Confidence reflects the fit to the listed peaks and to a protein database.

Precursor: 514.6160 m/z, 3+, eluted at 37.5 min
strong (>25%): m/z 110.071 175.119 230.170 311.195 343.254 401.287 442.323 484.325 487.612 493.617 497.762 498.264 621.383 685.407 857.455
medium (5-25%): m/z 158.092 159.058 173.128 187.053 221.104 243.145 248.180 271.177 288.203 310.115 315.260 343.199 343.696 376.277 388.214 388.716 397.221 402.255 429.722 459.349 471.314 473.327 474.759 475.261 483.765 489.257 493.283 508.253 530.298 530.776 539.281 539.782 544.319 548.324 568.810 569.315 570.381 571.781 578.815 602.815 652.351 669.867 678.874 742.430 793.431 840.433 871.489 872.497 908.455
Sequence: [+229.1629]-IVQDGDHM[+15.9949]IIR
Confidence: 99%
PTMs: a TMT 6/10/11-plex tag on the N-terminus and oxidation on M8; Chemical formula: C63[13C]4H113N18[15N]O20S; Calculated mass: 1540.8235 Da; Precursor mass error: +1.8 ppm; Bond coverage: 10 of 10; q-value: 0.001; Neutral mass: 1540.826 Da; Order taken from the database: none
Matched peaks:
484.325,y4-CH4SO
110.071,imm H
175.119,y1
230.170,whole tag
343.254,b1
442.323,b2
857.455,b6
685.407,b4
401.287,y3
621.383,y5-CH4SO
498.264,b7^2+ isotope
497.762,b7^2+
315.260,a1
570.381,b3
493.283,parent-CH4SO^3+
288.203,y2
271.177,y2-NH3
158.092,y1-NH3
548.324,y4
742.430,b5
310.115,internal-GDH
793.431,y7-CH4SO
908.455,y8-CH4SO
840.433,b6-NH3

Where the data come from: Species in the dataset: Homo sapiens and Mus musculus. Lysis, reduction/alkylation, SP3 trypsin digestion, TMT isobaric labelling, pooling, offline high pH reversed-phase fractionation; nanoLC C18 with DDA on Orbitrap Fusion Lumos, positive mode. Sample conditions: method: TMT isobaric labelling, high pH reversed-phase fractionation, nanoLC-MS/MS DDA; fraction: fraction 10. The proteins had been digested by trypsin. Fragmentation was carried out by HCD.